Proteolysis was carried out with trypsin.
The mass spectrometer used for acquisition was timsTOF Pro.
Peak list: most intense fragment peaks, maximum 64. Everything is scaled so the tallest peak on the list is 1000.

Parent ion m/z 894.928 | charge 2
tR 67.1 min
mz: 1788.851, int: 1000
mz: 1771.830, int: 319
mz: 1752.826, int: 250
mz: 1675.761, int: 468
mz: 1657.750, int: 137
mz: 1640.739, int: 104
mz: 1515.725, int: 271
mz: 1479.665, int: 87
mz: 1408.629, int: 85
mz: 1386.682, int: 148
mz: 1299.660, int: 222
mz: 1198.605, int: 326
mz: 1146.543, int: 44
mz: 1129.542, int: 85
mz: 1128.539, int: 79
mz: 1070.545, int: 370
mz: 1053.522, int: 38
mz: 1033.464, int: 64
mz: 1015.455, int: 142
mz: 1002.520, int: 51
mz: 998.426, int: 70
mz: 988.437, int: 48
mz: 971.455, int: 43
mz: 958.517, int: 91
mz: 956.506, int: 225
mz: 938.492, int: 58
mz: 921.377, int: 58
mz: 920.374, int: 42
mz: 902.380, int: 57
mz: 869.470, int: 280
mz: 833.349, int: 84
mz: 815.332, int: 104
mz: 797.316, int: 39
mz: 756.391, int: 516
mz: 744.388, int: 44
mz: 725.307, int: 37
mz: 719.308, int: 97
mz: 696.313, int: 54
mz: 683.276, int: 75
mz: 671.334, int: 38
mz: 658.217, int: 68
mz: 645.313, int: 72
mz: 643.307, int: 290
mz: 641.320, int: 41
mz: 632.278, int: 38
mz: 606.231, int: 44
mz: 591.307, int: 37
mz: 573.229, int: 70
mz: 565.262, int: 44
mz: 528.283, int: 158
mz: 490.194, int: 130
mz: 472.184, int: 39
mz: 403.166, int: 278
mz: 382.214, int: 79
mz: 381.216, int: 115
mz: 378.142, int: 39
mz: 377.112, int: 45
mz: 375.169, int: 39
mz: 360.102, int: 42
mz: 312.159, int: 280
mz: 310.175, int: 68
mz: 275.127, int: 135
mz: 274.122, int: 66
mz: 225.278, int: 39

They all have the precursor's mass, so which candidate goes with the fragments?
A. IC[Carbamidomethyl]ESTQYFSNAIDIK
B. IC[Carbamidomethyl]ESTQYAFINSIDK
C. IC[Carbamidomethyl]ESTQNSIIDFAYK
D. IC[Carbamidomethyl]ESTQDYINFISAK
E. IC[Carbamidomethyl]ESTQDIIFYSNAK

Best fit: C
The b and y ion matches total 10 for A, 10 for B, 23 for C, 10 for D and 10 for E.

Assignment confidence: firm
Fragment assignments: {"1788.851": "precursor", "756.391": "y6", "1675.761": "y14", "1070.545": "y9", "1198.605": "y10", "643.307": "y5", "869.470": "y7", "403.166": "b3", "1515.725": "y13", "956.506": "y8", "1299.660": "y11", "528.283": "y4", "1386.682": "y12", "1015.455": "b9-H2O", "1657.750": "y14-H2O", "490.194": "b4", "381.216": "y3", "815.332": "b7-H2O", "719.308": "b6", "1479.665": "b13", "1129.542": "b10-NH3", "1408.629": "b12", "833.349": "b7", "1128.539": "b10-H2O", "573.229": "b5-H2O", "310.175": "y2", "274.122": "b2", "1033.464": "b9", "938.492": "y8-H2O", "902.380": "b8-H2O", "377.112": "internal-C[Carbamidomethyl]ES", "1146.543": "b10", "920.374": "b8", "641.320": "y11-H2O²⁺", "472.184": "b4-H2O", "375.169": "a3", "1053.522": "y9-NH3", "591.307": "y10-NH3²⁺"}